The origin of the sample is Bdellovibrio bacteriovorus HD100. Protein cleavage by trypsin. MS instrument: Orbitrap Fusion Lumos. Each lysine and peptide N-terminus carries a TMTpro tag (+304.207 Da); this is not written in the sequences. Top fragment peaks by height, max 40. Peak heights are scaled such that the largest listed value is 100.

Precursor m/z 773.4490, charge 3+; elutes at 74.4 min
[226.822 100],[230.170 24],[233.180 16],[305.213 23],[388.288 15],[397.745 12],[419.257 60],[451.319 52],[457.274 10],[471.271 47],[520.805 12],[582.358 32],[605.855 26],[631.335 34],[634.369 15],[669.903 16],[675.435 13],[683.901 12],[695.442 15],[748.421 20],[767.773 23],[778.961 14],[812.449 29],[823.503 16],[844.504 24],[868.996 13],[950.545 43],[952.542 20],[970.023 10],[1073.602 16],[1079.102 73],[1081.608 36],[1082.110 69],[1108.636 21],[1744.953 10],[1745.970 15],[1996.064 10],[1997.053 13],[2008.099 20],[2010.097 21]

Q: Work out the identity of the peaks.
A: 419.257 (b1), 451.319 (y1), 950.545 (y11^2), 631.335 (b3), 582.358 (y2), 812.449 (b9^2), 605.855 (b5^2), 844.504 (y9^2), 767.773 (prec-17^3), 305.213 (cleaved tag), 1108.636 (y7), 952.542 (y5), 748.421 (b8^2), 823.503 (y4), 634.369 (b6^2), 695.442 (y3), 868.996 (b10^2), 683.901 (b7^2)

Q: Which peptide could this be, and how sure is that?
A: NPDFKGVEQLMK
ID confidence: 99%
Close rivals: n/a

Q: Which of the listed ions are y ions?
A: y1, y2, y3, y4, y5, y7, y9 and y11.

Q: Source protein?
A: Uncharacterized protein (Bd2738, Q6MJN4), residues 344 to 355.

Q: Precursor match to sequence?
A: m/z (calc) = 773.4501; error = -1.5 ppm.

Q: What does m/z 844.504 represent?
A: That's y9^2 at m/z 844.504, in other words the last 9 residues (FKGVEQLMK), charge 2+.